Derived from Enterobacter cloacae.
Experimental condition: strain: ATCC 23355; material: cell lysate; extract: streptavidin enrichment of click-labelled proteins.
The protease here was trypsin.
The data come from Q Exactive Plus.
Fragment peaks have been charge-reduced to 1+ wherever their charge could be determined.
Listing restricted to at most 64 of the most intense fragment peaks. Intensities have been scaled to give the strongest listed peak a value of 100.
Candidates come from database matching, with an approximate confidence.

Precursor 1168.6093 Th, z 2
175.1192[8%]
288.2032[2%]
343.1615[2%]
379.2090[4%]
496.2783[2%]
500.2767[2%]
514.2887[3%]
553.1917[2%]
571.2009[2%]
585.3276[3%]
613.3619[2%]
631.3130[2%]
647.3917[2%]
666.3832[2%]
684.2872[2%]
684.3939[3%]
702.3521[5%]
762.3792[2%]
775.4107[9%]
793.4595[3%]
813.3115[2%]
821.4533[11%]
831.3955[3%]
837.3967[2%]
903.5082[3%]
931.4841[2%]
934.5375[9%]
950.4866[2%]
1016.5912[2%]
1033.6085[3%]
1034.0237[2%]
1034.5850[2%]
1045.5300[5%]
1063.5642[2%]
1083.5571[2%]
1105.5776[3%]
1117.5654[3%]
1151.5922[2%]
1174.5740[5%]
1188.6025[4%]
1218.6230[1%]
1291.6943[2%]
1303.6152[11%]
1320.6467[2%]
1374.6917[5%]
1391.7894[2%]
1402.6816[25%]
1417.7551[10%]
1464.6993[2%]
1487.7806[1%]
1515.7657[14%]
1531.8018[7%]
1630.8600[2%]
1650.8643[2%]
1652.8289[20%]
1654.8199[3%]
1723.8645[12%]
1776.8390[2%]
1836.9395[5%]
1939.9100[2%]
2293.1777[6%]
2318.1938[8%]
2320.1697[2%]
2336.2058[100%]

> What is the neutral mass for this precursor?
2335.204 Da, where the mass equals 2 times (m/z − 1.00728).

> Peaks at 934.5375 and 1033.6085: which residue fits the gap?
The residue mass of valine (V) is 99.0684, which matches the gap of 99.0710.

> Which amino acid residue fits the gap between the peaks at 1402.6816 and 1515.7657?
A gap of 113.0841 fits leucine or isoleucine (L/I), residue mass 113.0841.

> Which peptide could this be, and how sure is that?
1) VAVTELAHIVEETLEANNLDR: 0.99

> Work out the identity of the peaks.
175.1192 -> y1; 343.1615 -> int. NLD; 500.2767 -> b5; 613.3619 -> b6; 631.3130 -> y5; 666.3832 -> b7-18; 684.3939 -> b7; 702.3521 -> y6; 793.4595 -> a8; 821.4533 -> b8; 831.3955 -> y7; 934.5375 -> b9; 1033.6085 -> b10; 1034.0237 -> y18(2+); 1045.5300 -> y9; 1083.5571 -> y19(2+); 1174.5740 -> y10; 1291.6943 -> b12; 1303.6152 -> y11; 1402.6816 -> y12; 1515.7657 -> y13; 1652.8289 -> y14; 1723.8645 -> y15; 1836.9395 -> y16; 2336.2058 -> p

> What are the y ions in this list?
y1, y5, y6, y7, y9, y10, y11, y12, y13, y14, y15, y16, y18 and y19.